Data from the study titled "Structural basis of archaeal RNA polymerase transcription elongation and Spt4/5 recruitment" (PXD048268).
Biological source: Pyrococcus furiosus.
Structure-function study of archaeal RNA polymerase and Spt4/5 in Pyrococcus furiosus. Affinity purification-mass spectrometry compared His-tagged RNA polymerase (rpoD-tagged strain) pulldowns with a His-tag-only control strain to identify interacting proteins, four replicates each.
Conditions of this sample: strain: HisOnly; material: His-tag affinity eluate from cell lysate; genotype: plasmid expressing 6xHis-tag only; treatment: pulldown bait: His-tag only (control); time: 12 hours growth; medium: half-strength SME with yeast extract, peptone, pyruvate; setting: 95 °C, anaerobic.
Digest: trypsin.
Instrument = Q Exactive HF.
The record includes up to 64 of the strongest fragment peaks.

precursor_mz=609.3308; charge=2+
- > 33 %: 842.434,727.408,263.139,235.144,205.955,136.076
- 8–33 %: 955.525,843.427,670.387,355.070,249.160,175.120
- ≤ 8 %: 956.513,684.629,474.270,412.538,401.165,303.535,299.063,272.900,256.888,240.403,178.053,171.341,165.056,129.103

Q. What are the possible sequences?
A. VYLDGPVGIER
Certainty: 0.99

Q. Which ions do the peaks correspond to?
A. 136.076 is imm. Y, 235.144 is a2, 727.408 is y7, 842.434 is y8, 263.139 is b2, 955.525 is y9, 175.120 is y1, 670.387 is y6, 474.270 is y4

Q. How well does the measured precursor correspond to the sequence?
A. The expected m/z is 609.3299, making the error +1.5 ppm.

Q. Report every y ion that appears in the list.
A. y1, y4, y6, y7, y8 and y9.

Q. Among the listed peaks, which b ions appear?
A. b2.

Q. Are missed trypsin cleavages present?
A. Missed sites: 0.